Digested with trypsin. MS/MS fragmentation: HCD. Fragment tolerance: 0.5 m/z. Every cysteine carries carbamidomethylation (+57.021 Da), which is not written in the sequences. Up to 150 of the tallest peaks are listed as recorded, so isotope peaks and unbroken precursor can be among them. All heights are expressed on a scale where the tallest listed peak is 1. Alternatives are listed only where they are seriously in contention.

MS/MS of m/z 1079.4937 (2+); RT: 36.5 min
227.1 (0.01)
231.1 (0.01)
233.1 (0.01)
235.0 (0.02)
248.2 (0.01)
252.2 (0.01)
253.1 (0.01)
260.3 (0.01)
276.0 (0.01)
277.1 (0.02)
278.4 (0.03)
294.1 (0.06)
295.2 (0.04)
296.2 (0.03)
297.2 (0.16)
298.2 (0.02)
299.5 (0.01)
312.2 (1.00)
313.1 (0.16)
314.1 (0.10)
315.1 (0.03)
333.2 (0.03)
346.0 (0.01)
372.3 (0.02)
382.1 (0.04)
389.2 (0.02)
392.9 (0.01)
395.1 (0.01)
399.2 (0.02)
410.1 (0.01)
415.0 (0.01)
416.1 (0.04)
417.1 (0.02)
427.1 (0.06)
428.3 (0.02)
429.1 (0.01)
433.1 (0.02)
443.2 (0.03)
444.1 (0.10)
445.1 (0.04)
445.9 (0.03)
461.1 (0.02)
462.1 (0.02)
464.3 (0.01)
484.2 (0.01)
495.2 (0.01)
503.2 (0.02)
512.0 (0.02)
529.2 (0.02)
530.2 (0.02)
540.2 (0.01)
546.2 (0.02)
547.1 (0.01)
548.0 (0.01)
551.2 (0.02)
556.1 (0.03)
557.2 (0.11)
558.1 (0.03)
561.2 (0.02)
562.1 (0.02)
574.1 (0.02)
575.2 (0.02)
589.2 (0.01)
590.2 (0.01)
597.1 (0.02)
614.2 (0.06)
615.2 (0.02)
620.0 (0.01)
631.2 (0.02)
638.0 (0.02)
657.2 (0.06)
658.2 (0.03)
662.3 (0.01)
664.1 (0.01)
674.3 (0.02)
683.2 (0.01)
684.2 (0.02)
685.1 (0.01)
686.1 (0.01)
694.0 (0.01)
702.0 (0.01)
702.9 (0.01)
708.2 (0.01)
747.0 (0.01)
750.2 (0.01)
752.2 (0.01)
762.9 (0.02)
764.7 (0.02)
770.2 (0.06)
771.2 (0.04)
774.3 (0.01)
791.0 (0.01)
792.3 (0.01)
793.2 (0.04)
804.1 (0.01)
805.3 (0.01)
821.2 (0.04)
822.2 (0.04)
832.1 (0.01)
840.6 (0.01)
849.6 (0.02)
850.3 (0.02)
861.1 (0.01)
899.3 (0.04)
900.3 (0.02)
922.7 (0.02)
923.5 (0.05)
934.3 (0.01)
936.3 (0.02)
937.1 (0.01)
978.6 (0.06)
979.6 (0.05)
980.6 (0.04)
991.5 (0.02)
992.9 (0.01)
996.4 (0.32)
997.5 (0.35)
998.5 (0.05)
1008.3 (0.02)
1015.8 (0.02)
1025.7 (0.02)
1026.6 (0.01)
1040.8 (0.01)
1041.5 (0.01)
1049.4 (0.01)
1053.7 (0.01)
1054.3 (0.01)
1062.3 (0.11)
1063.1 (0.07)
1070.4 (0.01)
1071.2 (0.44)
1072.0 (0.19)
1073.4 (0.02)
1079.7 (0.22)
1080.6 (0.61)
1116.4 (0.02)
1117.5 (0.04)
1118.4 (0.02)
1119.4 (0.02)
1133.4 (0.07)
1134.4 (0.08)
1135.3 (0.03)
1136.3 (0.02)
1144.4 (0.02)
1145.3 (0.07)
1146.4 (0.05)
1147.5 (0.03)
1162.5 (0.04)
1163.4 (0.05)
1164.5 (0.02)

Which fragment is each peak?
312.2: y2
996.4: y8
297.2: b3-NH3
557.2: b5-NH3
314.1: b3
444.1: b4-NH3
1134.4: a10
1133.4: y9
1145.3: b10-NH3
657.2: y5
614.2: b6-NH3
770.2: y6
427.1: y3
294.1: y2-H2O
1146.4: b10-NH3 iso1
1162.5: b10
445.1: b4-NH3 iso1
771.2: y6 iso1
899.3: y7
443.2: b4-H2O
558.1: b5-NH3 iso1
658.2: y5 iso1
1008.3: b9-NH3
1144.4: b10-H2O
428.3: y3 iso1
900.3: y7 iso1
615.2: b6-NH3 iso1

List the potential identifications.
QGQFLGCSFHPELTEDHR
How sure: confident